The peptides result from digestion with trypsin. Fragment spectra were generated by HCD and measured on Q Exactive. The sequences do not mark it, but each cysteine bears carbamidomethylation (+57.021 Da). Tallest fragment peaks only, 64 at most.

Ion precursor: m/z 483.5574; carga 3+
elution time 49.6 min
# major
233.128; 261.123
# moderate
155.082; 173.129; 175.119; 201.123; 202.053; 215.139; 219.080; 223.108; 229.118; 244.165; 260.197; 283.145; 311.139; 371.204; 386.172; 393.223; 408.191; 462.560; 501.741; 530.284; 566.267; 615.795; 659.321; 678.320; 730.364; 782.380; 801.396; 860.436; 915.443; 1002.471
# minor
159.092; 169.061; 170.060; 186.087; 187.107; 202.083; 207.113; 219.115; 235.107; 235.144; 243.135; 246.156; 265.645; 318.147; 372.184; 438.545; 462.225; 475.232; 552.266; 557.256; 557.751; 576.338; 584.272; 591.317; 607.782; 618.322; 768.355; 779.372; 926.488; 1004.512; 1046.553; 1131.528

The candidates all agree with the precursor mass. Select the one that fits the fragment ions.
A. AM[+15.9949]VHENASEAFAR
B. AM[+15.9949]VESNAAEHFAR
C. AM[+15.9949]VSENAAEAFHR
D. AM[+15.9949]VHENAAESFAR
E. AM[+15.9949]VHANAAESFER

B: AM[+15.9949]VESNAAEHFAR.

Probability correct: 99%
Peak assignments: {"155.082": "b2-CH4SO+", "175.119": "y1+", "219.080": "b2+", "246.156": "y2+", "265.645": "y4++", "318.147": "b3+", "393.223": "y3+", "462.225": "p-CH4SO+++", "462.560": "p-CH4SO+++ 13C", "501.741": "y9++", "530.284": "y4+", "557.256": "y10-H2O++", "557.751": "y10-NH3++", "566.267": "y10++", "584.272": "b6-CH4SO+", "615.795": "y11++", "659.321": "y5+", "730.364": "y6+", "801.396": "y7+", "915.443": "y8+", "1002.471": "y9+", "1131.528": "y10+"}